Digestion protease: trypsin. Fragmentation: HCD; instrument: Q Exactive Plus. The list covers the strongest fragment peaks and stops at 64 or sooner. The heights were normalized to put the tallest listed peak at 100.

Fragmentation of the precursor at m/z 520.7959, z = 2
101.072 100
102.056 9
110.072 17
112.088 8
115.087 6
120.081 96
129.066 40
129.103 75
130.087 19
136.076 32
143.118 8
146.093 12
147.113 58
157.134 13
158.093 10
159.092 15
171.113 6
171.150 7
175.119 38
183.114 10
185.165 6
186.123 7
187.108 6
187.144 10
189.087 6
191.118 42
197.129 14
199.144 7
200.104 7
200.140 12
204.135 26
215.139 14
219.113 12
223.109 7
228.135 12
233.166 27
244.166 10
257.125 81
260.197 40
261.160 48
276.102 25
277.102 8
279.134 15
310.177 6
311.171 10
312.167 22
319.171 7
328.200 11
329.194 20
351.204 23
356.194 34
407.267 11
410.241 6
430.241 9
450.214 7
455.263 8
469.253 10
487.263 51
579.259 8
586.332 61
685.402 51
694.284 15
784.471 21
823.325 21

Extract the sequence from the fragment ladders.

The neutral mass calculated from the precursor m/z 520.7959 and charge 2+ is 1039.577 Da.

y ladder (C-terminus first), start = water + proton (19.018):
y1 175.119: +156.101 = R
y3 329.194: +154.075 = perhaps G + P (order unknown)
y4 430.241: +101.047 = T
y5 487.263: +57.022 = G
y6 586.332: +99.069 = V
y7 685.402: +99.070 = V
y8 784.471: +99.069 = V
From the last y ion up to MH+: 256.11 = maybe Q + Q

b series read N-terminus first; origin at a proton (1.007):
b? 129.066: +128.059 = perhaps Q, or A + G (order unknown)
b? 257.125: +128.059 = Q
b? 356.194: +99.069 = V
b? 455.263: +99.069 = V

The steps fix [128.059 Da]QVVVGT[154.075 Da]R, where a mass stands for residues that they leave open.

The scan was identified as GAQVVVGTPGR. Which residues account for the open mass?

Gap 128.059 -> GA (128.059)
Gap 154.075 -> PG (154.074)
Peptide mass: 1039.577 Da (calculated).

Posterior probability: 0.99
Fragment assignments: a2 101.072; immonium R-NH3 112.088; b2 129.066; y1-NH3 158.093; y1 175.119; b3 257.125; y3-NH3 312.167; a4 328.200; y3 329.194; b4 356.194; y4 430.241; b5 455.263; y5-H2O 469.253; y5 487.263; y6 586.332; y7 685.402; y8 784.471